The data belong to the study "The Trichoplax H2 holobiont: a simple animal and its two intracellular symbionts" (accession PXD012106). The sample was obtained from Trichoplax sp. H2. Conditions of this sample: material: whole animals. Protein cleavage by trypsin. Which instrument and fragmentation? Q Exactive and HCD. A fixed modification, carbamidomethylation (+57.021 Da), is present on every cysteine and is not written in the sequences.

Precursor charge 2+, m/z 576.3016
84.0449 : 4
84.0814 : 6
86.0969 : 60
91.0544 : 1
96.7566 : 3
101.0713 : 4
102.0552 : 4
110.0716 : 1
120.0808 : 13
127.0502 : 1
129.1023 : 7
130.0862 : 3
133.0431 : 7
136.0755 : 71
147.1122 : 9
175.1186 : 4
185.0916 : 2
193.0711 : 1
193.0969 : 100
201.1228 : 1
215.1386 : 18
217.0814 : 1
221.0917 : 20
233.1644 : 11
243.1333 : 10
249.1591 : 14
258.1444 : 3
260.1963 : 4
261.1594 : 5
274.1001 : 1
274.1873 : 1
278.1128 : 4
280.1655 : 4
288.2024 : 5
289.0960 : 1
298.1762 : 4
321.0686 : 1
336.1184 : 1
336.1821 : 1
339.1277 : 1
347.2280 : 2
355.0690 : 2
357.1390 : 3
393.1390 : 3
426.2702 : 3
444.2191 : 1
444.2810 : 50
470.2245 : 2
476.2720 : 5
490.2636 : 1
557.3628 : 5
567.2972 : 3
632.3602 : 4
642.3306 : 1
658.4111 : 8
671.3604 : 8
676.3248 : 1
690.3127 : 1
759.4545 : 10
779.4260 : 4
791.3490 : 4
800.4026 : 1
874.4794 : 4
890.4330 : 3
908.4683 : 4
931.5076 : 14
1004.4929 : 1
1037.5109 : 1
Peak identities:
147.1122 y1
260.1963 y2
347.2280 y3
444.2810 y4
557.3628 y5
658.4111 y6
759.4545 y7
874.4794 y8
931.5076 y9
221.0917 b2
278.1128 b3
393.1390 b4
129.1023 y1-H2O
130.0862 y1-NH3
426.2702 y4-H2O
690.3127 b7-H2O
193.0969 a2
567.2972 parent-H2O++
185.0916 PS internal
201.1228 SL internal
215.1386 TI internal
217.0814 DT internal
274.1001 GDT internal
280.1655 IPS-H2O internal
298.1762 IPS internal
336.1184 YGD internal
84.0814 imm(K-NH3)
86.0969 imm(L/I)
136.0755 imm(Y)
Interpretation: GYGDTTIPSLK
Estimated probability: 99%
Error: +1.4 ppm
Explained intensity: 74%
Backbone bonds with an ion: 9 of 10
Measured neutral mass: 1150.589 Da
Order not shown by the fragments: G1-Y2
Likely co-fragmented peptide: IEEFGVTVEK/2 at m/z 575.81, with b2 243.1333, y4 476.2720, y6 632.3602, y7 779.4260, y8 908.4683, b9 1004.4929, y9 1037.5109